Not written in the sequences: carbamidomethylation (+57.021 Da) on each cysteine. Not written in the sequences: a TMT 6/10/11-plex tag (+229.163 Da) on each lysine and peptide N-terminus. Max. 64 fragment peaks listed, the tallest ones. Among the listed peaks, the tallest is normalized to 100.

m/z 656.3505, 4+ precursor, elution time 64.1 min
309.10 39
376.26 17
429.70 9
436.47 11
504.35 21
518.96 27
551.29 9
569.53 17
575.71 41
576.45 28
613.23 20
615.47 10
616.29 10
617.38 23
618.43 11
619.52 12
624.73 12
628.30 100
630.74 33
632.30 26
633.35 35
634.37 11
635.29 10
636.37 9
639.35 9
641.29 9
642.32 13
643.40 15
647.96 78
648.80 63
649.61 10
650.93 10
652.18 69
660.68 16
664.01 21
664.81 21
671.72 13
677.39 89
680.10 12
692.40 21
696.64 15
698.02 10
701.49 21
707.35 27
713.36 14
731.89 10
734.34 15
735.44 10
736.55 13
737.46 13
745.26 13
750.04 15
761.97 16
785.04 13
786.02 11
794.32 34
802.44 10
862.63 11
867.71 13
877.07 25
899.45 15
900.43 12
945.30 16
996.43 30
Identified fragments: 376.26 is y(1) +K, 504.35 is y(2) +Q, 633.35 is y(3) +E, 734.34 is y(4) +T, 794.32 is y(11)²⁺, 862.63 is y(12)²⁺ +H, 642.32 is b(4), 713.36 is b(5) +A, 899.45 is b(7) +GE, 518.96 is b(8)²⁺ +H, 632.30 is b(10)²⁺ +NI, 945.30 is b(15)²⁺, 630.74 is b(15)³⁺, 575.71 is b(9)²⁺ or y(12)³⁺, 652.18 is precursor-H2O⁴⁺, 634.37 is y(3)+i
Best hit: ITVVAGEHNIEETEHTEQK, 0.99
Modified residues: only the fixed ones; Bond coverage: 9 of 18; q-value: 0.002; From protein: Coagulation factor IX (F9, P00740); Taxon: Homo sapiens

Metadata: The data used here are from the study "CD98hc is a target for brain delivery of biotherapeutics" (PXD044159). Organism: Homo sapiens. Digested with trypsin. The peptide ions were fragmented by CID; the mass spectrometer was Orbitrap Fusion. MS2 resolution: low (0.5 m/z tolerance).